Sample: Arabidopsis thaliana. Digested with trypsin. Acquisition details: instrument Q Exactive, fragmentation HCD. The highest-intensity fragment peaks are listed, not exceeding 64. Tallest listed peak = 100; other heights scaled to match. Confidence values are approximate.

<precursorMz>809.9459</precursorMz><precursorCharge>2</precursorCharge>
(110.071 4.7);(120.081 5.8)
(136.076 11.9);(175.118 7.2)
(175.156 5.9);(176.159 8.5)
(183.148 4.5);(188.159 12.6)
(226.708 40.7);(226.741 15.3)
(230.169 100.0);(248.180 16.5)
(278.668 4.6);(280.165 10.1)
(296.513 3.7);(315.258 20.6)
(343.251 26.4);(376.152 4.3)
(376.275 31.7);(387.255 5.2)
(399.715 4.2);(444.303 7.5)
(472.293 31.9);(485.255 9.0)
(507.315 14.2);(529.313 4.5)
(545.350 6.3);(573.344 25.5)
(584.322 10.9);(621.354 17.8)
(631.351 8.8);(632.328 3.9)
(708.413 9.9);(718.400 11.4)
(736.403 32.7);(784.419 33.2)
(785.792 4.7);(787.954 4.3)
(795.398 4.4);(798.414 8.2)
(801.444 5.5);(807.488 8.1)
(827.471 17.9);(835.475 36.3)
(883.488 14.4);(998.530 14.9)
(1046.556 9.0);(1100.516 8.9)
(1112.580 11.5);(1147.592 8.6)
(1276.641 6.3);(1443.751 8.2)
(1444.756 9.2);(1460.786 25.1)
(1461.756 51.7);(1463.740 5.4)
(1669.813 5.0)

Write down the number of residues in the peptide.
It contains 9 residues.

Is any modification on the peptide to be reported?
Yes. To be listed: a TMT 6/10/11-plex tag on the N-terminus and a TMT 6/10/11-plex tag on K9.

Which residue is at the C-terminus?
Lysine [K].

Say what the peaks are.
136.076 Y immonium, 230.169 tag ion, 315.258 a1, 343.251 b1, 376.275 y1, 444.303 a2, 472.293 b2, 507.315 y2, 545.350 a3, 573.344 b3, 621.354 y3, 708.413 a4, 718.400 b4-H2O, 736.403 b4, 784.419 y4, 801.444 precursor-NH3++, 807.488 a5, 835.475 b5, 883.488 y5, 998.530 b6, 1046.556 y6, 1112.580 b7, 1147.592 y7, 1276.641 y8

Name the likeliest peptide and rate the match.
(tmt)-LETYVYNMK(tmt)
Reliability: 0.99
Could also be: n/a